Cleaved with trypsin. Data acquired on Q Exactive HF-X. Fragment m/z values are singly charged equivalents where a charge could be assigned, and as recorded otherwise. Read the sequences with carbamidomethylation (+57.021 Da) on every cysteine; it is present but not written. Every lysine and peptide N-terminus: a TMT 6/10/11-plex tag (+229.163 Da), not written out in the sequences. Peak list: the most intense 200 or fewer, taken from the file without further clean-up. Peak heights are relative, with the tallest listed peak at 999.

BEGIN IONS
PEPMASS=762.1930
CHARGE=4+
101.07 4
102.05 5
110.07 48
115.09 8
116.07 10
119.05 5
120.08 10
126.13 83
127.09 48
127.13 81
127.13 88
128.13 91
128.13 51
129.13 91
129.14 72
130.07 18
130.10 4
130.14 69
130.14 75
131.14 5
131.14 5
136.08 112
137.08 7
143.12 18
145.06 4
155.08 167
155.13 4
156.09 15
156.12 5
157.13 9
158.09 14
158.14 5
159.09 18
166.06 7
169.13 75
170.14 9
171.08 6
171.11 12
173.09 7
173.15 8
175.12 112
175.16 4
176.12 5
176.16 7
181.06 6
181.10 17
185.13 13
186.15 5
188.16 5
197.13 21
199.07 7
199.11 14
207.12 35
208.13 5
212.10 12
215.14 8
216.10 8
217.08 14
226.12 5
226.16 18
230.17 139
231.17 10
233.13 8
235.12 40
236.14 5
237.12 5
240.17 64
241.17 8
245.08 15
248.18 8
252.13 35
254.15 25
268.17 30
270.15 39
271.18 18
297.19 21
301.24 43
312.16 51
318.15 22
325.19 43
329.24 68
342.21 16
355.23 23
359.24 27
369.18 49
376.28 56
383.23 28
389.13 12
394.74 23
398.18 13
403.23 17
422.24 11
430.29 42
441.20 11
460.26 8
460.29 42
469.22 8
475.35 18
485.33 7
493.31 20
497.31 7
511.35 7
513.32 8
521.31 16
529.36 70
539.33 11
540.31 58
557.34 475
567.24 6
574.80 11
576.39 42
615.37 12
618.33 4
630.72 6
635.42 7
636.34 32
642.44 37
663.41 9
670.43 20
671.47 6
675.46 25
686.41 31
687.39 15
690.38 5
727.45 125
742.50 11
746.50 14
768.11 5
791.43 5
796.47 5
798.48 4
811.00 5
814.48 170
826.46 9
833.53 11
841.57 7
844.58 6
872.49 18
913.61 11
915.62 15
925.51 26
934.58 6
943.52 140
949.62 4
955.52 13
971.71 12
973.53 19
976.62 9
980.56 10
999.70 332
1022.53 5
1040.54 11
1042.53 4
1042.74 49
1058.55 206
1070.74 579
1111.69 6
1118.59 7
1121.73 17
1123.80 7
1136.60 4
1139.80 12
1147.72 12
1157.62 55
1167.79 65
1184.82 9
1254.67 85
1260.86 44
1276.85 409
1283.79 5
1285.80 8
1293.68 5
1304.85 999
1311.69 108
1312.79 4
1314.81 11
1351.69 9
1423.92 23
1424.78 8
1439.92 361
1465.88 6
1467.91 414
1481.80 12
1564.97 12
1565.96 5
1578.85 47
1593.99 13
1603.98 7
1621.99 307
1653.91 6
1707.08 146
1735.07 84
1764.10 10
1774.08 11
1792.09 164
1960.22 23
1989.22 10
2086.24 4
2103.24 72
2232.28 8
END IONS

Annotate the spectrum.
y1 +R: 175.12
y3 +AI: 359.24
y4 +T: 460.29
y5 +P: 557.34
y6 +I: 670.43
y7 +G: 727.45
y8 +S: 814.48
y9 +E: 943.52
y10 +D: 1058.55
y11 +V: 1157.62
y12 +P: 1254.67
y13 +G: 1311.69
y14 +I: 1424.78
y15 +G: 1481.80
y16 +P: 1578.85
b1 +V: 329.24
b2 +T: 430.29
b3 +V: 529.36
b4 +I: 642.44
b5 +K: 999.70
b6 +A: 1070.74
b7 +P: 1167.79
b8 +H: 1304.85
b9 +Y: 1467.91
b10 +P: 1564.97
b11 +G: 1621.99
b12 +I: 1735.07
b13 +G: 1792.09
b15+++ +PV: 663.41
b16 +D: 2103.24
b17 +E: 2232.28
y1-NH3: 158.09
y2-NH3: 271.18
y3-NH3: 342.21
y5-H2O: 539.33
y5-NH3: 540.31
y8-H2O: 796.47
y9-H2O: 925.51
y10-H2O: 1040.54
y13-H2O: 1293.68
b3-H2O: 511.35
b11-H2O: 1603.98
b13-H2O: 1774.08
a1: 301.24
a5: 971.71
a6: 1042.74
a7: 1139.80
a8: 1276.85
a9: 1439.92
a11: 1593.99
a12: 1707.08
a13: 1764.10
internal PG-CO: 127.09
internal GI-CO: 143.12
internal SG: 145.06
internal PG: 155.08
internal AI-CO: 157.13
internal PV-CO: 169.13
internal GI: 171.11
internal TA: 173.09
internal PT-H2O: 181.10
internal AI: 185.13
internal PV: 197.13
internal ES-H2O: 199.07
internal PT: 199.11
internal PH-CO: 207.12
internal ES: 217.08
internal PH: 235.12
internal DE: 245.08
internal PTA-H2O: 252.13
internal GPV: 254.15
internal PGI: 268.17
internal PTA: 270.15
internal PVD: 312.16
internal YPG: 318.15
internal PGIG: 325.19
internal GPVD: 369.18
internal IPTA: 383.23
internal DESG: 389.13
internal PHY: 398.18
internal PGIGP: 422.24
internal PVDE: 441.20
internal APHY: 469.22
internal PGIGPV: 521.31
internal TVIK: 671.47
imm(E): 102.05
imm(H): 110.07
imm(Y): 136.08
tag ion: 230.17
reporter: 126.13
reporter: 127.13
reporter: 127.13
reporter: 128.13
reporter: 128.13
reporter: 129.13
reporter: 129.14
reporter: 130.14
reporter: 130.14
reporter: 131.14
reporter: 131.14
imm(Y) isotope: 137.08
internal PG isotope: 156.09
internal PV-CO isotope: 170.14
y1 isotope: 176.12
internal PH-CO isotope: 208.13
tag ion isotope: 231.17
b10 isotope: 1565.96

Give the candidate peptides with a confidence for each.
VTVIKAPHYPGIGPVDESGIPTAIR - confident

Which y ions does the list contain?
y1, y3, y4, y5, y6, y7, y8, y9, y10, y11, y12, y13, y14, y15 and y16.